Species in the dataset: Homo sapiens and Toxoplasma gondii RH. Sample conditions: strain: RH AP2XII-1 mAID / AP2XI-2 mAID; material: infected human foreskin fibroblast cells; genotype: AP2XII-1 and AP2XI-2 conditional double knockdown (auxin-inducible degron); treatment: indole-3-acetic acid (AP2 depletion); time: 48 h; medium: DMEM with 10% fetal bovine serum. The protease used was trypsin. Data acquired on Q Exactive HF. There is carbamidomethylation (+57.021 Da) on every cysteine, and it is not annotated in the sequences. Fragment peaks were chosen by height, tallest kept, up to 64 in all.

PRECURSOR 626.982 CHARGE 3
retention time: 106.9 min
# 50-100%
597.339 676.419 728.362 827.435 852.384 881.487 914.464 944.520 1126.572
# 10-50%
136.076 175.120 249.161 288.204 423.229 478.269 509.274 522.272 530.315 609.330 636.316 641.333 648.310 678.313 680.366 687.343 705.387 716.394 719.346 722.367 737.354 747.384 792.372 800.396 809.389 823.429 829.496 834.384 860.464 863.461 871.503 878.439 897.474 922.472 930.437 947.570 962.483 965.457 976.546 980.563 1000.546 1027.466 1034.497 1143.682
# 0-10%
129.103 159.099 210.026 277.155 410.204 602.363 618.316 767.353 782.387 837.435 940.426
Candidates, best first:
* VHEGVNTDISVSYPSFK (confidence 0.99)
Formula: C84H127N21O28; Protein match: CCT-theta (BN1205_035610, A0A125YSE3); Species: Toxoplasma gondii; Precursor neutral mass: 1877.924 Da; Residues the ladder does not order: V1-V5, P14-K17
Assigned peaks:
m/z 129.103: y1-H2O
m/z 136.076: imm(Y)
m/z 277.155: y2-NH3
m/z 478.269: y4
m/z 522.272: b5
m/z 636.316: b6
m/z 641.333: y5
m/z 719.346: b7-H2O
m/z 728.362: y6
m/z 737.354: b7
m/z 827.435: y7
m/z 834.384: b8-H2O
m/z 852.384: b8
m/z 914.464: y8
m/z 965.457: b9
m/z 1034.497: b10-H2O